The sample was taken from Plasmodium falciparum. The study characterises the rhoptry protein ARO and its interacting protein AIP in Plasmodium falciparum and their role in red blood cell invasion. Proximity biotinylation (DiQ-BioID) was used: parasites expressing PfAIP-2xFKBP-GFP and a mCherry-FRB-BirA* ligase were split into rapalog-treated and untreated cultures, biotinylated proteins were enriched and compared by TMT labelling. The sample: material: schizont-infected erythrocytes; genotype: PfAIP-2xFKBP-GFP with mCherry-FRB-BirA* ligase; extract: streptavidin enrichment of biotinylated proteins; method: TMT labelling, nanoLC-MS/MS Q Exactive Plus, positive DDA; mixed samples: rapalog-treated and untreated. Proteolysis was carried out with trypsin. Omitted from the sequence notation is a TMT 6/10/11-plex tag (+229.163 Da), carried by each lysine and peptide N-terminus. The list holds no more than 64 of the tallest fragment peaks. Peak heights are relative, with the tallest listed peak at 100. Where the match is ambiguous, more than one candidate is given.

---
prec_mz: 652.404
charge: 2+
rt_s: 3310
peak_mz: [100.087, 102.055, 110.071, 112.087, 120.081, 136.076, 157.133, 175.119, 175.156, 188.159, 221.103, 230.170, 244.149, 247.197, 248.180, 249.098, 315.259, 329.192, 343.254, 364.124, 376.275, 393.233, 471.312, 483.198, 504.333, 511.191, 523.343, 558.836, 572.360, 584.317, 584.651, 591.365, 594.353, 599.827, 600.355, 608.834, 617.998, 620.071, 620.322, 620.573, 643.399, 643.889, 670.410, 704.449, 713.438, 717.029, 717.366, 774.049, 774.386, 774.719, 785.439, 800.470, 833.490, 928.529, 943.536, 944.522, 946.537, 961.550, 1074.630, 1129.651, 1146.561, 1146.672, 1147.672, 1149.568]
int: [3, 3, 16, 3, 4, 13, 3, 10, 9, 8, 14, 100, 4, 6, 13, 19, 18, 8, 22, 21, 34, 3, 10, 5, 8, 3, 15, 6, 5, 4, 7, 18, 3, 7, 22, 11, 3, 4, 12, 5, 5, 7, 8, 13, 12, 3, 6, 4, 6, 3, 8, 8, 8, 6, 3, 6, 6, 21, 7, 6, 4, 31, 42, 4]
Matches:
1. IQELSQK (confidence 0.99)
Theoretical neutral mass: 1302.7913 Da
Share of listed intensity explained: 46%
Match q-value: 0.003
Protein's organism: Plasmodium falciparum
Neutral mass: 1302.793 Da
Stretches of unproven order: none
Fragment matches: 102.055 is Imm-E, 230.170 is tag ion, 315.259 is a1, 343.254 is b1, 376.275 is y1, 471.312 is b2, 504.333 is y2, 572.360 is a3, 591.365 is y3, 600.355 is b3, 643.399 is p-H2O++, 643.889 is p-NH3++, 704.449 is y4, 713.438 is b4, 800.470 is b5, 833.490 is y5, 928.529 is b6, 943.536 is y6-H2O, 944.522 is y6-NH3, 961.550 is y6